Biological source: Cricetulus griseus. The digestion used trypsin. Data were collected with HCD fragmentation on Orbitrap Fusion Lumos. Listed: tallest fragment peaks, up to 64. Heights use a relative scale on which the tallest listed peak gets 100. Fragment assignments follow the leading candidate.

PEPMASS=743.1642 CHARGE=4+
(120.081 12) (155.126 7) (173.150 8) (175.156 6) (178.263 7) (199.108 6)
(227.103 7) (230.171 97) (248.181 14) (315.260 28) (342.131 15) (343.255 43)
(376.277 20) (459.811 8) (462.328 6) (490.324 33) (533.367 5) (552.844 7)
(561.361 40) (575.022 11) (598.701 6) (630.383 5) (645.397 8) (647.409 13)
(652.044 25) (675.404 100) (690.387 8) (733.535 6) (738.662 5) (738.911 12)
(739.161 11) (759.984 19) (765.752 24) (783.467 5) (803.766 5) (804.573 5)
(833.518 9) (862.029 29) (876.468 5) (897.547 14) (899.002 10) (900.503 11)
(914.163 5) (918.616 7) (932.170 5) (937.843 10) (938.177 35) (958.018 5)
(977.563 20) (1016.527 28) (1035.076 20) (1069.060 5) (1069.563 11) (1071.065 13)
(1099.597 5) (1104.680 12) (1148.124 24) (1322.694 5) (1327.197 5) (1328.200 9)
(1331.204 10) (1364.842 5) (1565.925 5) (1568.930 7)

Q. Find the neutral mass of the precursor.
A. The expression (m/z − 1.00728) × 4 evaluates to 2968.628 Da.

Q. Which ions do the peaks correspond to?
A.
m/z 376.277: y1 +K[TMT6plex]
m/z 733.535: y2 +K[TMT6plex]
m/z 804.573: y3 +A
m/z 918.616: y4 +N
m/z 459.811: y4²⁺
m/z 1104.680: y6 +GE
m/z 552.844: y6²⁺
m/z 759.984: y8²⁺ +GK[TMT6plex]
m/z 833.518: y9²⁺ +F
m/z 862.029: y10²⁺ +G
m/z 575.022: y10³⁺
m/z 897.547: y11²⁺ +A
m/z 598.701: y11³⁺
m/z 977.563: y12²⁺ +C[Carbamidomethyl]
m/z 652.044: y12³⁺
m/z 1035.076: y13²⁺ +D
m/z 690.387: y13³⁺
m/z 1099.597: y14²⁺ +E
m/z 1148.124: y15²⁺ +P
m/z 765.752: y15³⁺
m/z 803.766: y16³⁺ +N
m/z 876.468: y18³⁺ +FA
m/z 343.255: b1 +[TMT6plex]-I
m/z 490.324: b2 +F
m/z 561.361: b3 +A
m/z 675.404: b4 +N
m/z 1016.527: b7 +PED
m/z 315.260: a1
m/z 462.328: a2
m/z 533.367: a3
m/z 647.409: a4
m/z 738.662: prec-H2O⁴⁺
m/z 738.911: prec-NH3⁴⁺
m/z 199.108: internal-PE-CO
m/z 227.103: internal-PE
m/z 342.131: internal-PED
m/z 120.081: immonium F
m/z 230.171: tag ion
m/z 739.161: prec-NH3⁴⁺ M+1

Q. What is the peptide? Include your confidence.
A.
  [TMT6plex]-IFANPEDC[Carbamidomethyl]AGFGK[TMT6plex]GENAK[TMT6plex]K[TMT6plex] (prob. 0.99)